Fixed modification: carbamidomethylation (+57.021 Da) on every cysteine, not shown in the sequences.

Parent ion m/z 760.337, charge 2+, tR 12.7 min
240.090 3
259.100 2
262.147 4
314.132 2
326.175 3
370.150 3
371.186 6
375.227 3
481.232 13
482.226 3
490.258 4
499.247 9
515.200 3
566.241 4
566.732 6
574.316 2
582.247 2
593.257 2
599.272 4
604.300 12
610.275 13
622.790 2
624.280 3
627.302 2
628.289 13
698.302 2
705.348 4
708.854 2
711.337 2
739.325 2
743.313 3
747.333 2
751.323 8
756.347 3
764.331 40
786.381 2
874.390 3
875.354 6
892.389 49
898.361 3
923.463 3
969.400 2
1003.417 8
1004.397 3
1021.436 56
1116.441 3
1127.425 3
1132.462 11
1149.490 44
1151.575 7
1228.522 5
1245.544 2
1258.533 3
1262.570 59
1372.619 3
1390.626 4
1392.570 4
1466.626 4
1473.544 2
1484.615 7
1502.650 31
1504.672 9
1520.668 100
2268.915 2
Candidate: EQLQEQCNDLSR
Estimated probability: 99%
Mods: only the fixed ones; Formula: C59H98N20O25S; Calculated monoisotopic mass: 1518.6733 Da; From protein: Uncharacterized protein (PDIGIT_LOCUS4824, A0A9W4XNP3); Position in protein: 426-437; Species: Periconia digitata; Precursor neutral mass: 1518.659 Da
Assigned peaks:
262.15,y(2)
371.19,b(3)
481.23,b(4)-H2O
482.23,b(4)-NH3
490.26,y(4)
499.25,b(4)
566.24,y(9)-H2O^2
566.73,y(9)-NH3^2
604.30,y(5)
610.28,b(5)-H2O
628.29,b(5)
739.33,b(6)-NH3
756.35,b(6)
764.33,y(6)
875.35,y(7)-NH3
892.39,y(7)
898.36,b(7)-H2O
1003.42,y(8)-H2O
1004.40,y(8)-NH3
1021.44,y(8)
1127.43,b(9)-H2O
1132.46,y(9)-NH3
1149.49,y(9)
1245.54,y(10)-NH3
1258.53,b(10)
1262.57,y(10)
1372.62,y(11)-H2O
1390.63,y(11)

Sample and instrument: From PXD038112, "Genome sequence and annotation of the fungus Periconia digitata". Derived from Periconia digitata. Conditions of this sample: strain: Y3 (CNCM I-4278); material: mycelium. Proteolysis was carried out with trypsin. Acquisition was done on timsTOF Pro.